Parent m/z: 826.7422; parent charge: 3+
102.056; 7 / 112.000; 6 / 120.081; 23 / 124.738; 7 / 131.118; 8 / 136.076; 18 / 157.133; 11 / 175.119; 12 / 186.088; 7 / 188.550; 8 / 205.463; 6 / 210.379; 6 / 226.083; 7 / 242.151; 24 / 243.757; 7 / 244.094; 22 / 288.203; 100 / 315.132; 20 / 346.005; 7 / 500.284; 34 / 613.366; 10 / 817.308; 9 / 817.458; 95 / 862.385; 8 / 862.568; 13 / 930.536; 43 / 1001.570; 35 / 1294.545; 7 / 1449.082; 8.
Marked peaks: {"y(1) +R": 175.119, "y(2) +L": 288.203, "y(4) +PD": 500.284, "y(5) +L": 613.366, "y(7) +GF": 817.458, "y(8) +L": 930.536, "y(9) +A": 1001.570, "b(2) +LQ": 242.151, "internal QG": 186.088, "internal NE-H2O": 226.083, "internal NE": 244.094, "internal EQG": 315.132, "E immonium": 102.056, "F immonium": 120.081, "Y immonium": 136.076}
Likeliest peptide: LQEQGYDTVEANEALGFLPDLR
Confidence in the match: 90%
Modifications: none; Calculated monoisotopic mass: 2477.2074 Da; Error: -1.1 ppm; Backbone bonds with an ion: 8 of 21; Taxon: Bacillus subtilis; Residues whose order the peaks leave open: L1-Q2, E3-E13, G16-F17, P19-D20

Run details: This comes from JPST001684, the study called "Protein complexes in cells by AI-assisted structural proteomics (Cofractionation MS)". In terms of species, the sample is from Bacillus subtilis subsp. subtilis str. 168. Conditions of this sample: strain: 168. The peptides come from proteins digested with trypsin. Instrument | Q Exactive.